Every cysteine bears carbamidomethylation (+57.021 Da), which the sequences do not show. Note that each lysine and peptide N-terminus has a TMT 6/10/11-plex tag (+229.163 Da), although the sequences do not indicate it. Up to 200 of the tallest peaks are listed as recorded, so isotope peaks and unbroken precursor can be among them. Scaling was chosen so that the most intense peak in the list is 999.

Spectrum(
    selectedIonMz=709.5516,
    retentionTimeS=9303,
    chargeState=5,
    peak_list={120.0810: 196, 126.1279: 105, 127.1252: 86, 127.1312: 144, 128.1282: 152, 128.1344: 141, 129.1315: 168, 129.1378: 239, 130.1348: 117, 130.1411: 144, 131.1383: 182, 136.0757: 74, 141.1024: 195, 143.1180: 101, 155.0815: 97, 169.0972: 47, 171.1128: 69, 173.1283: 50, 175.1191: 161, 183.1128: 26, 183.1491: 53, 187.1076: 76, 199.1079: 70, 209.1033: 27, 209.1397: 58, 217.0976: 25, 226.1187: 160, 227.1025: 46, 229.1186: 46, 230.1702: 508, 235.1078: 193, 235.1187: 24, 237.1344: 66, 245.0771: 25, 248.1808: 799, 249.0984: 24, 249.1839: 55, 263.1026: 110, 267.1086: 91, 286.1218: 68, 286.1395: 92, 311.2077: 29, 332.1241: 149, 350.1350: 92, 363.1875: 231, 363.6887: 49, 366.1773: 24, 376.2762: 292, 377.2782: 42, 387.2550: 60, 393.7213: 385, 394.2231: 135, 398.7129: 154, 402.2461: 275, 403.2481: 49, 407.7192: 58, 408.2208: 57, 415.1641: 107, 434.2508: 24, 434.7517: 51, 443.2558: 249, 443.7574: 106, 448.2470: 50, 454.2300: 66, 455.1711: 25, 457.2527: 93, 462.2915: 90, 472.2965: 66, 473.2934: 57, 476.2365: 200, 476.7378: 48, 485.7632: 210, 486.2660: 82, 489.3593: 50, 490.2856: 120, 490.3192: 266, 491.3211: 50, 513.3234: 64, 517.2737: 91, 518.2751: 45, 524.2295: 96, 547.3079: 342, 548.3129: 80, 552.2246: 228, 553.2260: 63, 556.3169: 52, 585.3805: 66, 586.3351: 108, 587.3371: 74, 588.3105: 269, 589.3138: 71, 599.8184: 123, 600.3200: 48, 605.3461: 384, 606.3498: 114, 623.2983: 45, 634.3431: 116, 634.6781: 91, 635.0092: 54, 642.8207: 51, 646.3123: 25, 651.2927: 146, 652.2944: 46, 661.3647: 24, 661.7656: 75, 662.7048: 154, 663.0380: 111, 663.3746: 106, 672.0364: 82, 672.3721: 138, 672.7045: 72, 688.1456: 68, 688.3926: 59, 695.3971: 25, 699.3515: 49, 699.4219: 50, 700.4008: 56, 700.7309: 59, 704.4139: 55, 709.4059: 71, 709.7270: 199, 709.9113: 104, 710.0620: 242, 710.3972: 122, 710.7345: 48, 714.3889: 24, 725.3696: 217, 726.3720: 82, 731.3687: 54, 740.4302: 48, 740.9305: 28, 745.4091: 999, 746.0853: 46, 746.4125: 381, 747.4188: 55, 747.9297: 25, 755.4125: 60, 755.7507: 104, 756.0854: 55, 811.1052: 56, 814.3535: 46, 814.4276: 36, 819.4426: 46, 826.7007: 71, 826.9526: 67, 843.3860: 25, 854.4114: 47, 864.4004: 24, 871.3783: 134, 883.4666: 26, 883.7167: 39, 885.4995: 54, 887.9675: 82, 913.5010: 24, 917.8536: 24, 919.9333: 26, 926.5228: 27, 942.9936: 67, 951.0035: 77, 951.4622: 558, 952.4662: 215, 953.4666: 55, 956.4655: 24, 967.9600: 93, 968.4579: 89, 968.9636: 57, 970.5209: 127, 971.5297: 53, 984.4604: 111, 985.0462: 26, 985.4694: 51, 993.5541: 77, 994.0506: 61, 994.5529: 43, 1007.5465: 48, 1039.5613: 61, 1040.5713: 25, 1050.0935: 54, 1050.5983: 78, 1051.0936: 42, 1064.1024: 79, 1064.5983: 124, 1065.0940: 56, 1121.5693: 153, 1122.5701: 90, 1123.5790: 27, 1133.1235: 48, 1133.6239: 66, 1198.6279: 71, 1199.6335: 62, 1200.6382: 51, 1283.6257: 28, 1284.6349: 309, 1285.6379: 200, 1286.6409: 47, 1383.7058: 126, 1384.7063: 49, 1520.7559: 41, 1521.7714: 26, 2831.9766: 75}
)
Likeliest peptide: PYGPM(+15.99)SVGLDFSLPGMEHVYGIPEHADNLR
ID confidence: 0.75
Close rivals: PYGPMSVGLDFSLP(+15.99)GMEHVYGIPEHADNLR (confidence 0.05)
Peaks accounted for, assuming the first:
mz,ion
120.0810,imm. F
126.1279,reporter ion
127.1252,reporter ion
127.1312,reporter ion
128.1282,reporter ion
128.1344,reporter ion
129.1315,reporter ion
129.1378,reporter ion
130.1348,reporter ion
130.1411,reporter ion
131.1383,reporter ion
136.0757,imm. Y
175.1191,y1
230.1702,cleaved tag
286.1218,int PGM
286.1395,int GLD
332.1241,int DFS-H2O
350.1350,int DFS
363.1875,y6 2+
363.6887,y6 2+ isotope
366.1773,int EHV
402.2461,y3
403.2481,y3 isotope
415.1641,int PGME
455.1711,int GMEH
462.2915,a2
476.2365,y8 2+
476.7378,y8 2+ isotope
490.2856,b2
517.2737,y4
518.2751,y4 isotope
547.3079,b3
548.3129,b3 isotope
552.2246,int PGMEH
553.2260,int PGMEH isotope
588.3105,y5
589.3138,y5 isotope
642.8207,y11 2+
651.2927,int PGMEHV
652.2944,int PGMEHV isotope
725.3696,y6
726.3720,y6 isotope
814.4276,b6-CH4SO
854.4114,y7
913.5010,b7-CH4SO
951.4622,y8
952.4662,y8 isotope
953.4666,y8 2nd isotope
967.9600,y17 2+
968.4579,y17 2+ isotope
968.9636,y17 2+ 2nd isotope
970.5209,b8-CH4SO
971.5297,b8-CH4SO isotope
1121.5693,y10
1122.5701,y10 isotope
1123.5790,y10 2nd isotope
1198.6279,b10-CH4SO
1199.6335,b10-CH4SO isotope
1200.6382,b10-CH4SO 2nd isotope
1284.6349,y11
1285.6379,y11 isotope
1286.6409,y11 2nd isotope
1383.7058,y12
1384.7063,y12 isotope
1520.7559,y13
1521.7714,y13 isotope

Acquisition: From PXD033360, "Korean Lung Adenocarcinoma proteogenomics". The sample originates from Homo sapiens. Conditions of this sample: material: lung tissue; clinical group: never-smoker lung adenocarcinoma without EGFR or ALK alteration; extract: tryptic peptides, high-pH reversed-phase fraction, global proteome; fraction: 4. Enzyme used for proteolysis: trypsin. MS instrument: Q Exactive | fragmentation: HCD.